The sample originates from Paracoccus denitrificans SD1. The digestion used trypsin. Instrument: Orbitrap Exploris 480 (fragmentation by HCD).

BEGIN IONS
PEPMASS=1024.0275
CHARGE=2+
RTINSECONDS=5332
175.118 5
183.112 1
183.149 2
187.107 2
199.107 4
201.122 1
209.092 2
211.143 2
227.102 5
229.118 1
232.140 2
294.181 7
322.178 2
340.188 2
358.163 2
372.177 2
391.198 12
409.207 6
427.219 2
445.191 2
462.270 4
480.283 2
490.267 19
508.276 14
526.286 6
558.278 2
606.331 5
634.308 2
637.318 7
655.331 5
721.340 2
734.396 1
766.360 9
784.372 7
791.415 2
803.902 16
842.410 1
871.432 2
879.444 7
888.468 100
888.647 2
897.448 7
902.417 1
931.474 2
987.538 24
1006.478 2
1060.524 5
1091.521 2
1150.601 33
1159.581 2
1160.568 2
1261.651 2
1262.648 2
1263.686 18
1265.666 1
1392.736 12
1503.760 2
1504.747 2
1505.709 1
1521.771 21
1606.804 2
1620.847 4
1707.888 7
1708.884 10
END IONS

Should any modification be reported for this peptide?
Modifications to report: none.

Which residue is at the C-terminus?
Residue: arginine (R).

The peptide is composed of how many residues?
The peptide is 19 residues long.

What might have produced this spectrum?
EPISVEELYVPGQGFGLGR 99%

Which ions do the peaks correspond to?
175.118	y1
183.112	internal IS-H2O
183.149	internal PI-CO
187.107	internal SV
199.107	a2
201.122	internal IS
209.092	b2-H2O
211.143	internal PI
227.102	b2
229.118	internal VE
232.140	y2
322.178	b3-H2O
340.188	b3
358.163	internal VEE
372.177	internal EEL
409.207	b4-H2O
427.219	b4
445.191	internal SVEE
508.276	b5-H2O
526.286	b5
606.331	y6
637.318	b6-H2O
655.331	b6
734.396	y7
766.360	b7-H2O
784.372	b7
791.415	y8
871.432	y9-NH3
879.444	b8-H2O
888.468	y9
897.448	b8
987.538	y10
1060.524	b9
1150.601	y11
1159.581	b10
1263.686	y12
1392.736	y13
1503.760	y14-H2O
1504.747	y14-NH3
1521.771	y14
1620.847	y15
1707.888	y16
1708.884	y16+i

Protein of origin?
Glycosyltransferase 61 catalytic domain-containing protein (Pden_2006, A1B3K4), residues 112 to 130.

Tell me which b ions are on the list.
b2, b3, b4, b5, b6, b7, b8, b9 and b10.